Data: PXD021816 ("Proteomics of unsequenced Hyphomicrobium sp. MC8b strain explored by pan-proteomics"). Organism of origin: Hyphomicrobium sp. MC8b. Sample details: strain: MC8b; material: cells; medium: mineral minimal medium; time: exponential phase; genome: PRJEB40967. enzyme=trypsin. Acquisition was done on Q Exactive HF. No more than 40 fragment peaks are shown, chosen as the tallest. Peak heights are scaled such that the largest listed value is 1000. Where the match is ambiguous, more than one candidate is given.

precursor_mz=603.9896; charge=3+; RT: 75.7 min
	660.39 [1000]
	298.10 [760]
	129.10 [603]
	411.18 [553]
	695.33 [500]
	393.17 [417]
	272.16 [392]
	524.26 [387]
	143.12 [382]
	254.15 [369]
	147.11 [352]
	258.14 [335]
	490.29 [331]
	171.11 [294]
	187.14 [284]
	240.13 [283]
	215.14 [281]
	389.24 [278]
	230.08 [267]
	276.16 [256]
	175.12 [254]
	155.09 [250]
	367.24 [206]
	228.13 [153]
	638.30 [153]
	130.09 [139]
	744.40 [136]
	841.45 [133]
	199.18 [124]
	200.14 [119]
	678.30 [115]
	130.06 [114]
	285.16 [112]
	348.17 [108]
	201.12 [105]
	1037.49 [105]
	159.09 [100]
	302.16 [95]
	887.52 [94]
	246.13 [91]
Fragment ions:
147.11,y1 +K
276.16,y2 +E
389.24,y3 +L
490.29,y4 +T
660.39,y6 +GL
887.52,y8 +NI
298.10,b2 +HC[+57.0215]
411.18,b3 +L
524.26,b4 +L
638.30,b5 +N
695.33,b6 +G
348.17,b6 2+
1037.49,b9 +LDN
129.10,y1-H2O
130.09,y1-NH3
258.14,y2-H2O
393.17,b3-H2O
678.30,b6-NH3
143.12,internal-GL-CO
171.11,internal-GL
187.14,internal-LT-CO
200.14,internal-LN-CO
215.14,internal-LT
228.13,internal-LN
230.08,internal-DN
254.15,internal-GLT-H2O
272.16,internal-GLT
285.16,internal-LNG
Possible identities:
1. HC[+57.0215]LLNGLDNIGLTLEK	almost certain, 99%
Theoretical neutral mass: 1808.9455 Da
Cleavages seen: 12 of 15
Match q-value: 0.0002
Precursor neutral mass: 1808.947 Da
Residues the ladder does not order: H1-C2, L7-D8, G11-L12